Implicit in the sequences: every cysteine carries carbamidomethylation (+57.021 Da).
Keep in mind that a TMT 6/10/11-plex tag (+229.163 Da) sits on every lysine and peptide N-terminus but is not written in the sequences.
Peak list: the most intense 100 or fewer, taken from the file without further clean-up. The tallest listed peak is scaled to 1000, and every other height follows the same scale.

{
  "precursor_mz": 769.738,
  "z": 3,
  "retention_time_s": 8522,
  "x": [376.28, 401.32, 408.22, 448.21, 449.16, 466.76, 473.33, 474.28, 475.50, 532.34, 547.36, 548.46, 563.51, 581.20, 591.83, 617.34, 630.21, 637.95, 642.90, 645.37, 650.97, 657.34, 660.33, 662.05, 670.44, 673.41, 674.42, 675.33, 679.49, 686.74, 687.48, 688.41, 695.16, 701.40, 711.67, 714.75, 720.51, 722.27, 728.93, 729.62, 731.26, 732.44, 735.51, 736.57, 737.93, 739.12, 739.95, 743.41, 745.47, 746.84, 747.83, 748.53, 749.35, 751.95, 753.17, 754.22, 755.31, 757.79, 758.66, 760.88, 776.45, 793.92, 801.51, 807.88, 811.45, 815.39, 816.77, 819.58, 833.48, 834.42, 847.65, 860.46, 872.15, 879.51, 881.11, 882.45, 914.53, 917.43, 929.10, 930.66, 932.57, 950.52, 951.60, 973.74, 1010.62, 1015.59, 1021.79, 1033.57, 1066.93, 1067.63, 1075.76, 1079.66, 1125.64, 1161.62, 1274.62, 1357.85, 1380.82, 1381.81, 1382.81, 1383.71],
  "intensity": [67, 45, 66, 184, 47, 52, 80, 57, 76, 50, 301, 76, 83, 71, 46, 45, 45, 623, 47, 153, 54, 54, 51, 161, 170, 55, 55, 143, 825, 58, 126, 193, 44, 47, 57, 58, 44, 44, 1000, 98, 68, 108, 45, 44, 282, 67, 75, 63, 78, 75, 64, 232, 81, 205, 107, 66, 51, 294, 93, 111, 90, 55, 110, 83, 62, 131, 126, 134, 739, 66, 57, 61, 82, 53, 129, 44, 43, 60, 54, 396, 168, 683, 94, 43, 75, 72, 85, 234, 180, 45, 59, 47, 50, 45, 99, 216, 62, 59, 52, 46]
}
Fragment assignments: y3 +CLR (448.21); y4 +V (547.36); y5 +Q (675.33); y6 +T (776.45); y7 +G (833.48); y8 +V (932.57); y9 +T (1033.57); y12 +PNI (1357.85); y12²⁺ (679.49); b4 (532.34); b5 +I (645.37); b6 +S (732.44); b7 +S (819.58); b8 +M (950.52); b10 +PN (1161.62); b11 +I (1274.62); b11²⁺ (637.95); b12²⁺ +T (688.41); b13²⁺ +V (737.93); b16²⁺ +GTQ (881.11); b17²⁺ +V (930.66); b18²⁺ +C (1010.62); y5-H2O (657.34); y7-H2O (815.39); y8-H2O (914.53); y9-H2O (1015.59); y12-H2O²⁺ (670.44); b7-H2O (801.51); b13-H2O²⁺ (728.93); b16-H2O²⁺ (872.15); a2 (376.28); y3 isotope (449.16); y4 isotope (548.46); y7 isotope (834.42); b8 isotope (951.60)
Peptide matches:
#1 SSAGISSMPNITVGTQVCLR - 0.99
Modifications: only the fixed ones | Theoretical neutral mass: 2306.1925 Da | Bonds covered: 14 of 19 | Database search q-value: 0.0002 | Taxon: Homo sapiens | Neutral mass: 2306.192 Da | Order not shown by the fragments: S1-G4, P9-N10, L19-R20

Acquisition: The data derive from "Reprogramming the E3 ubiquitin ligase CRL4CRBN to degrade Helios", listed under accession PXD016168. The sample under study is from Homo sapiens. Recorded for this sample: run type: fraction series; strain: Jurkat; material: cells; health: T-cell acute lymphoblastic leukemia cell line; time: 4 hours; tmt channels: vehicle (DMSO) x3, ALV1 1 µM, ALV2 1 µM; fraction: 22. Peptides were produced with trypsin as the protease. Instrument and fragmentation method: Orbitrap Fusion Lumos, CID. Low-resolution MS/MS; allow 0.5 m/z on fragment masses.